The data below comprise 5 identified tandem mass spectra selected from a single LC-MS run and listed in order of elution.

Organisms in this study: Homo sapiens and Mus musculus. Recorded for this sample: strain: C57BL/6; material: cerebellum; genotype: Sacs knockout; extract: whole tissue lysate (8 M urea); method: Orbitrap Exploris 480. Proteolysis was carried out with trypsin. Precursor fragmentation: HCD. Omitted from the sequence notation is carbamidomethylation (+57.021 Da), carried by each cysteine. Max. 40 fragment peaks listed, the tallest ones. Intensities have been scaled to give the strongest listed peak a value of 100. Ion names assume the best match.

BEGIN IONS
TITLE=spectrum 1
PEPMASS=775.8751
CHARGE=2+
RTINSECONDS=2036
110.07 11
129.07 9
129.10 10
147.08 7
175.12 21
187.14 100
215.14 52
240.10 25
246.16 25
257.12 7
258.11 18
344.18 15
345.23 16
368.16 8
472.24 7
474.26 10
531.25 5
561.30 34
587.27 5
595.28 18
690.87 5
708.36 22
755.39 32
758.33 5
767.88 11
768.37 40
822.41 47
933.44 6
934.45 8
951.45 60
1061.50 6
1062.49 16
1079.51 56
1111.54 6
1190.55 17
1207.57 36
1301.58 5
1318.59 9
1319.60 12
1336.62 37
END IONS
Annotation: 175.12 is y1 +R | 246.16 is y2 +A | 345.23 is y3 +V | 474.26 is y4 +E | 561.30 is y5 +S | 708.36 is y6 +F | 822.41 is y7 +N | 951.45 is y8 +E | 1079.51 is y9 +Q | 1207.57 is y10 +Q | 1336.62 is y11 +E | 215.14 is b2 +TL | 344.18 is b3 +E | 472.24 is b4 +Q | 933.44 is y8-H2O | 1061.50 is y9-H2O | 1062.49 is y9-NH3 | 531.25 is y9-H2O++ | 1190.55 is y10-NH3 | 595.28 is y10-H2O++ | 1318.59 is y11-H2O | 1319.60 is y11-NH3 | 187.14 is a2 | 240.10 is internal-EQ-H2O | 257.12 is internal-QQ | 258.11 is internal-EQ
Best match: TLEQQENFSEVAR
Certainty: 0.99
Also possible: none close
Molecular formula: C65H103N19O25
Precursor neutral mass: 1549.736 Da

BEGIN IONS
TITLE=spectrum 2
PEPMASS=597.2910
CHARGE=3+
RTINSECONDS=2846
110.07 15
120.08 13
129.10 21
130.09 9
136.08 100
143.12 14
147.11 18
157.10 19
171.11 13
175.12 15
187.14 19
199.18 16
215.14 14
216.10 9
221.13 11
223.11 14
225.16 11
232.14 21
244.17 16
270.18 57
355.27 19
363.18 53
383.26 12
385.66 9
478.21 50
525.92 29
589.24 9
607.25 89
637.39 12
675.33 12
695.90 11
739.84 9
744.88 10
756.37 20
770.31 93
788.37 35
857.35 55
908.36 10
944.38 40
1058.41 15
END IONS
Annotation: 147.11 is y1 +K | 675.33 is y6 | 739.84 is y12++ | 788.37 is y13++ +P | 525.92 is y13+++ | 215.14 is b2 +LT | 129.10 is y1-H2O | 130.09 is y1-NH3 | 756.37 is y13-CH4SO++ | 187.14 is a2
Best match: LTPEEIERM[+15.9949]VNDAEK
Certainty: 0.90
Also possible: none close
Molecular formula: C74H124N20O29S
Precursor neutral mass: 1788.851 Da

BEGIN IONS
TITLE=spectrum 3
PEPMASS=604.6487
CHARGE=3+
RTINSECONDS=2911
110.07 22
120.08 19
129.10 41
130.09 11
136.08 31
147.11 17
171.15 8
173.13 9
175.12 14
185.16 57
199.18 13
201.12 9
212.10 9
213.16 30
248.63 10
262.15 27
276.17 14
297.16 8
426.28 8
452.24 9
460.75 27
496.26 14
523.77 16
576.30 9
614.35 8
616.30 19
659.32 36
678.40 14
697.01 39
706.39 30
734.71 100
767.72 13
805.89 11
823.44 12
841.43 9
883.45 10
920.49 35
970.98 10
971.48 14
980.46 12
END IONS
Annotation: 147.11 is y1 +K | 276.17 is y4++ +TFR | 823.44 is y7 +NGT | 920.49 is y8 +P | 460.75 is y8++ | 614.35 is y11++ +PPI | 129.10 is y1-H2O | 130.09 is y1-NH3 | 452.24 is y8-NH3++ | 496.26 is internal-PPFGP | 120.08 is imm. F
Best match: DAPPFGPPIPNGTTFRK
Certainty: 0.90
Also possible: none close
Molecular formula: C84H126N22O23
Precursor neutral mass: 1810.924 Da

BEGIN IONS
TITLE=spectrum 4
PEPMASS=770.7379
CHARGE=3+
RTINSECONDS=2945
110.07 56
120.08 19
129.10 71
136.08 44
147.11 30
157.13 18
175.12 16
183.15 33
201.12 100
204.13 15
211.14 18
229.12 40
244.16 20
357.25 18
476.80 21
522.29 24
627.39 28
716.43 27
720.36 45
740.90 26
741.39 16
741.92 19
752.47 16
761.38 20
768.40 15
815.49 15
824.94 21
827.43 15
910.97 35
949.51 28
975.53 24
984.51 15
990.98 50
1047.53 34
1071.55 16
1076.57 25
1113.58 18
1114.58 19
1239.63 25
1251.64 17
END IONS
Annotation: 147.11 is y1 +K | 204.13 is y2 +G | 716.43 is y7 | 815.49 is y8 +V | 975.53 is y9 +C | 1076.57 is y10 +T | 1239.63 is y11 +Y | 201.12 is b3++ +MIR | 1071.55 is b9 | 129.10 is y1-H2O | 627.39 is y6-H2O | 136.08 is imm. Y
Best match: MIRKEDQGIYTCVATNILGK
Certainty: 0.90
Also possible: none close
Molecular formula: C99H168N28O31S2
Precursor neutral mass: 2309.192 Da

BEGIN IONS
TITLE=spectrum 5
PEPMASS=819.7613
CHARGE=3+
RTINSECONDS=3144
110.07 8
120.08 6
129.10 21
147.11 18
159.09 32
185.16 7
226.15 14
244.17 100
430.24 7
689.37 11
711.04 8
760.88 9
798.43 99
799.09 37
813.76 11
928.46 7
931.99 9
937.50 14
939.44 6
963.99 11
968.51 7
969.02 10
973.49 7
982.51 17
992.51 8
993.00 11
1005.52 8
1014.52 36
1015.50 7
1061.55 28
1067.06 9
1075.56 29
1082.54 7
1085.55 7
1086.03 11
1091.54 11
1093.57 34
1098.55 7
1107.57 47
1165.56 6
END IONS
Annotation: 147.11 is y1 +K | 244.17 is y2 +P | 430.24 is y3 +W | 689.37 is y6 +SAT | 760.88 is y12++ | 937.50 is b8 | 928.46 is b15++ | 963.99 is b16++ +A | 1014.52 is b17++ +T | 1107.57 is b18++ +W | 129.10 is y1-H2O | 226.15 is y2-H2O | 992.51 is y16-H2O++ | 993.00 is y16-NH3++ | 1005.52 is b17-H2O++ | 1098.55 is b18-H2O++ | 185.16 is a2 | 798.43 is precursor-CH4SO+++ | 813.76 is precursor-H2O+++ | 159.09 is imm. W
Best match: IVDQIRPDRQTLM[+15.9949]WSATWPK
Certainty: 0.90
Also possible: none close
Molecular formula: C110H173N31O31S
Precursor neutral mass: 2456.262 Da